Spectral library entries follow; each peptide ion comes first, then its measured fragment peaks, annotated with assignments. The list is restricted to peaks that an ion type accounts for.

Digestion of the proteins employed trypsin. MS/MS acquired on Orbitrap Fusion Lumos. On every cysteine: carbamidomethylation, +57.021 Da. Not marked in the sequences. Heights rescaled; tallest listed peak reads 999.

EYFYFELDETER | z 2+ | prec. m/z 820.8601
120.08  568 (Imm-F) | 136.08  438 (Imm-Y) | 158.09  19 (y(1)-NH3) | 175.12  180 (y(1)) | 249.12  34 (internal FE-CO)
265.12  749 (a(2)) | 275.10  119 (b(2)-H2O) | 277.12  73 (internal FE) | 283.14  299 (internal YF-CO) | 293.11  517 (b(2))
304.16  26 (y(2)) | 311.14  162 (internal YF) | 405.21  103 (y(3)) | 422.17  146 (b(3)-H2O) | 440.18  191 (b(3))
516.24  58 (y(4)-H2O) | 534.25  296 (y(4)) | 585.23  31 (b(4)-H2O) | 587.25  42 (internal FYFE) | 649.28  262 (y(5))
745.34  21 (y(6)-NH3) | 762.36  420 (y(6)) | 873.39  95 (y(7)-H2O) | 891.40  597 (y(7)) | 1038.47  999 (y(8))
1201.53  659 (y(9)) | 1348.60  318 (y(10))
Chance of being right: 99%

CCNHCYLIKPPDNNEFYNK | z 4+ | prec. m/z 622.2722
102.05  95 (Imm-E) | 110.07  107 (Imm-H) | 120.08  203 (Imm-F) | 129.10  667 (y(1)-H2O) | 130.09  96 (y(1)-NH3)
133.04  250 (a(1)) | 136.08  554 (Imm-Y) | 147.11  120 (y(1)) | 242.19  58 (internal IK) | 244.13  109 (y(2)-NH3)
261.15  221 (y(2)) | 277.15  63 (internal YL) | 286.59  57 (b(4)++) | 310.14  148 (internal PPD) | 321.07  60 (b(2))
424.23  196 (y(3)) | 437.19  88 (internal CYL) | 448.14  88 (b(6)++) | 538.23  68 (internal PPDNN) | 544.17  70 (a(4))
571.29  317 (y(4)) | 572.17  155 (b(4)) | 674.80  56 (y(11)-NH3++) | 683.33  138 (y(11)++) | 700.33  160 (y(5))
732.20  337 (b(5)) | 836.86  65 (b(13)++) | 867.27  214 (a(6)) | 878.24  61 (b(6)-NH3) | 895.26  133 (b(6))
980.35  171 (a(7)) | 991.33  54 (b(7)-NH3) | 1008.34  168 (b(7)) | 1121.42  250 (b(8)) | 1140.49  59 (y(9))
1220.52  129 (y(10)-NH3) | 1237.54  999 (y(10)) | 1558.66  77 (b(12)) | 1655.67  81 (b(13)-NH3) | 1769.72  90 (b(14)-NH3)
Chance of being right: 99%

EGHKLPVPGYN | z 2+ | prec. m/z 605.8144
110.07  429 (Imm-H) | 133.06  272 (y(1)) | 136.08  230 (Imm-Y) | 296.12  181 (y(2)) | 324.13  117 (b(3))
433.17  280 (y(4)-NH3) | 450.20  999 (y(4)) | 452.22  149 (b(4)) | 547.30  271 (b(5)-H2O) | 565.31  310 (b(5))
743.42  337 (b(7)-H2O) | 761.43  328 (b(7))
Chance of being right: 99%